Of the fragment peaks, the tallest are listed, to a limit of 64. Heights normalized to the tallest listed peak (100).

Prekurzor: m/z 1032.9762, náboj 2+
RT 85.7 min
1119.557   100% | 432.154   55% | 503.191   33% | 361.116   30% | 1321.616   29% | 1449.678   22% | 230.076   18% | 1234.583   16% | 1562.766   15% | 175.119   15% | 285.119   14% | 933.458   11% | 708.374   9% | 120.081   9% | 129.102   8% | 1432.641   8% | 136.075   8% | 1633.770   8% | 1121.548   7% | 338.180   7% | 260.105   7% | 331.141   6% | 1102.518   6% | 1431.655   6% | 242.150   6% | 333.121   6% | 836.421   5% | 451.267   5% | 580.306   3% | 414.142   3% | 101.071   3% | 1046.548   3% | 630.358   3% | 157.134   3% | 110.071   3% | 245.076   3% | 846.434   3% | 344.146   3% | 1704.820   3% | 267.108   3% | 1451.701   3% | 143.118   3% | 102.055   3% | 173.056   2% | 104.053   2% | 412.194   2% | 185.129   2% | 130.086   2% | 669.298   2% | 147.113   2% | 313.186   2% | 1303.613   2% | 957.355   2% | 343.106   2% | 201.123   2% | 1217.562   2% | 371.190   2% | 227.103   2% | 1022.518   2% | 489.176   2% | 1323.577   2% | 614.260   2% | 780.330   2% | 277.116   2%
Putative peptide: [+43.0058]-EGMAALQSDPWQQELYR
Conf.: near certain, 99%
Lower-ranked matches: nothing close
Modified residues: carbamylation on the N-terminus; Theoretical neutral mass: 2063.9371 Da; Mass error: +0.4 ppm; Protein match: Very long-chain specific acyl-CoA dehydrogenase, mitochondrial (ACADVL, P49748); Organism: Homo sapiens; Residues the ladder does not order: none
Labelled peaks:
1119.557   100% y8 | 432.154   55% b4 | 503.191   33% b5 | 361.116   30% b3 | 1321.616   29% y10 | 1449.678   22% y11 | 230.076   18% b2 | 1234.583   16% y9 | 1562.766   15% y12 | 175.119   15% y1 | 285.119   14% n/a | 933.458   11% n/a | 708.374   9% y5 | 120.081   9% n/a | 129.102   8% n/a | 1432.641   8% y11-NH3 | 136.075   8% imm(Y) | 1633.770   8% y13 | 1121.548   7% n/a | 338.180   7% y2 | 260.105   7% int. GMA | 331.141   6% int. GMAA | 1102.518   6% y8-NH3 | 1431.655   6% y11-H2O | 242.150   6% int. LQ | 333.121   6% a3 | 836.421   5% y6 | 451.267   5% y3 | 580.306   3% y4 | 414.142   3% b4-H2O | 101.071   3% imm(Q) | 1046.548   3% n/a | 630.358   3% n/a | 157.134   3% int. AL-CO | 110.071   3% n/a | 245.076   3% n/a | 846.434   3% n/a | 344.146   3% n/a | 1704.820   3% y14 | 267.108   3% n/a | 1451.701   3% n/a | 143.118   3% n/a | 102.055   3% imm(E) | 173.056   2% b1 | 104.053   2% imm(M) | 412.194   2% int. PWQ | 185.129   2% int. AL | 130.086   2% n/a | 669.298   2% int. PWQQE | 147.113   2% n/a | 313.186   2% int. ALQ | 1303.613   2% y10-H2O | 957.355   2% n/a | 343.106   2% b3-H2O | 201.123   2% n/a | 1217.562   2% y9-NH3 | 371.190   2% int. QEL | 227.103   2% n/a | 1022.518   2% y7 | 489.176   2% n/a | 1323.577   2% n/a | 614.260   2% n/a | 780.330   2% n/a | 277.116   2% n/a

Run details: Origin (species): Homo sapiens. Digestion: trypsin. Fragmentation used: HCD.